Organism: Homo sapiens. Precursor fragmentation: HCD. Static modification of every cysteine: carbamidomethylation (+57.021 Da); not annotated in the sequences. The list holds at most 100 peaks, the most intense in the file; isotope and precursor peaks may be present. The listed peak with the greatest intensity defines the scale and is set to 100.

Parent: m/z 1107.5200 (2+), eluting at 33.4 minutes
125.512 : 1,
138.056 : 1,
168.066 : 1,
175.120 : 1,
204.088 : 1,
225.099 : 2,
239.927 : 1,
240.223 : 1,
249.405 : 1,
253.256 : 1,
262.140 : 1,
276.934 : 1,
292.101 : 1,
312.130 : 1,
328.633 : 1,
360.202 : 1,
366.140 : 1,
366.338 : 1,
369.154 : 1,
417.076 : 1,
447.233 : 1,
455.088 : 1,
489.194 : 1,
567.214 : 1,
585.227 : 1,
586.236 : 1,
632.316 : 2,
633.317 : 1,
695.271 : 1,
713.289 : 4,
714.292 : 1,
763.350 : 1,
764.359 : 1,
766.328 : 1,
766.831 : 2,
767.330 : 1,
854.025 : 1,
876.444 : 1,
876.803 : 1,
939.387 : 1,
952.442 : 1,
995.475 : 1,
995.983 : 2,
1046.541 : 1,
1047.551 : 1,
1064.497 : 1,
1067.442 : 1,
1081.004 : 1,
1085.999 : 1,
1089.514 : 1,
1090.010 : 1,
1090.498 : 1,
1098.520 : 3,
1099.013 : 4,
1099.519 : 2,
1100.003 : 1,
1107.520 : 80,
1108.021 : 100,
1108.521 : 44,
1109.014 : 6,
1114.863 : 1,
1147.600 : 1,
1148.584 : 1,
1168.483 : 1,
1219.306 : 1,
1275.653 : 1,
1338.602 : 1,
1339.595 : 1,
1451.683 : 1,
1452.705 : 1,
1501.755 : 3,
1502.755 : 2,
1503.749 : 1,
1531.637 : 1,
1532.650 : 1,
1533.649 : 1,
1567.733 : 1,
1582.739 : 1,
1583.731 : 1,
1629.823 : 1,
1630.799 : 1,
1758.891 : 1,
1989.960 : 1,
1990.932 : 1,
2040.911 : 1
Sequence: SHSGSEQPEQTGLLMGGASGGAR
Match confidence: secure, 99%
Monoisotopic mass: 2213.0131 Da
Precursor mass error: +5.6 ppm
Intensity explained: 95%
Neutral mass: 2213.025 Da
Residues the ladder does not order: S1-H2, S5-E6, P8-E9, G12-L13, G16-A18, G20-A22
Fragment matches: 175.120 is y1; 225.099 is b2; 312.130 is b3; 360.202 is y4; 369.154 is b4; 447.233 is y5; 567.214 is b6-H2O; 585.227 is b6; 632.316 is y8; 633.317 is y8 13C; 695.271 is b7-H2O; 713.289 is b7; 714.292 is b7 13C; 763.350 is y9; 764.359 is y9 13C; 876.444 is y10; 939.387 is b9; 995.475 is y21++; 995.983 is y21++ 13C; 1046.541 is y12; 1047.551 is y12 13C; 1067.442 is b10; 1098.520 is precursor-H2O++; 1099.013 is precursor-NH3++; 1099.519 is precursor-NH3++ 13C; 1107.520 is precursor++; 1108.021 is precursor++ 13C; 1108.521 is precursor++ 13C2; 1109.014 is precursor++ 13C3; 1147.600 is y13; 1168.483 is b11; 1275.653 is y14; 1338.602 is b13; 1339.595 is b13 13C; 1451.683 is b14; 1501.755 is y16; 1502.755 is y16 13C; 1503.749 is y16 13C2; 1582.739 is b15; 1583.731 is b15 13C; 1629.823 is y17; 1989.960 is y21